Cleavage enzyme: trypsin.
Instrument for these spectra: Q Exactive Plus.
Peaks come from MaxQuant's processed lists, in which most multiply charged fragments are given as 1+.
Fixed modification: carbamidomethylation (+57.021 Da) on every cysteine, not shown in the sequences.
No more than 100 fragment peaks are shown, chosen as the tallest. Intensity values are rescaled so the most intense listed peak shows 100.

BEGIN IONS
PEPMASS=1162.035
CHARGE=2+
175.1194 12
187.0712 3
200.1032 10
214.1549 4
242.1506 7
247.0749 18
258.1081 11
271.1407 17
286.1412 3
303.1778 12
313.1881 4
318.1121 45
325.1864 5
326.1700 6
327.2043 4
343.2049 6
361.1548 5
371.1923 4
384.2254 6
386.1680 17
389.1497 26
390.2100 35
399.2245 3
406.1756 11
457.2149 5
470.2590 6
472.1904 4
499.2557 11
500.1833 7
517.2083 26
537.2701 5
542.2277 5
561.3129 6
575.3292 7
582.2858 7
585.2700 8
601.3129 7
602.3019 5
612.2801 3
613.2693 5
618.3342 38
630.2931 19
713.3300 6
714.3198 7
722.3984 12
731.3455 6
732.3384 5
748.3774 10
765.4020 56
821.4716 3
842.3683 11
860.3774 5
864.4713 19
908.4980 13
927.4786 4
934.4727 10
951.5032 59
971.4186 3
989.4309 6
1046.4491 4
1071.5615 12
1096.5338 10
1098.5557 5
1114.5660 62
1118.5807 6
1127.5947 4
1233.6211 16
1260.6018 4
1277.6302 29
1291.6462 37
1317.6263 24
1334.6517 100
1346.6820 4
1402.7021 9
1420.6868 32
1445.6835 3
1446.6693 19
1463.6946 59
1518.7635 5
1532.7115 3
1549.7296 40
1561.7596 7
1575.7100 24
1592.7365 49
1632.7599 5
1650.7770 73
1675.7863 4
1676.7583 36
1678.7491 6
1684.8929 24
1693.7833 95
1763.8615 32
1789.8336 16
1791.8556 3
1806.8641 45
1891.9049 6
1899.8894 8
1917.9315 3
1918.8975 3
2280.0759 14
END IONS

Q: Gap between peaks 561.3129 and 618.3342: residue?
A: Gap: 57.0213 | Match: glycine (G) | Residue mass: 57.0215

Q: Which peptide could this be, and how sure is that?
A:
  MDAAQLTEEGYYSVFGK(carb)SGAR, probability 0.90

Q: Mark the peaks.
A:
mz,ion
1334.65,y12
1693.78,y15
1114.57,y10
951.50,y9
1463.69,y13
765.40,y7
1592.74,y14
318.11,b3
1806.86,y16
618.33,y6
1676.76,y15-NH3
390.21,y4
1277.63,y11
389.15,b4
517.21,b5
1575.71,y14-NH3
1317.63,y12-NH3
1446.67,y13-NH3
630.29,b6
864.47,y8
247.07,b2
386.17,int(DAAQ)
271.14,int(AAQ)
1789.83,y16-NH3
175.12,y1
303.18,y3
258.11,int(DAA)
842.37,b8-H2O
934.47,y9-NH3
748.38,y7-NH3
200.10,int(AQ)
500.18,b5-NH3
601.31,y6-NH3
714.32,b7-NH3
242.15,int(QL)
561.31,y5
713.33,b7-H2O
731.35,b7
384.23,int(AAQL)
989.43,b9
361.15,a4
613.27,b6-NH3
602.30,a6
860.38,b8
313.19,int(AQL)
1675.79,y15-H2O
1046.45,b10
214.15,int(QL-CO)
1260.60,y11-NH3
187.07,int(DA)
1445.68,y13-H2O
971.42,b9-H2O
612.28,b6-H2O

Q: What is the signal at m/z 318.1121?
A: You are looking at b3 at m/z 318.1121, which corresponds to the first 3 residues (MDA), charge 1+.

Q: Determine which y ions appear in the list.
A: y1, y3, y4, y5, y6, y7, y8, y9, y10, y11, y12, y13, y14, y15 and y16.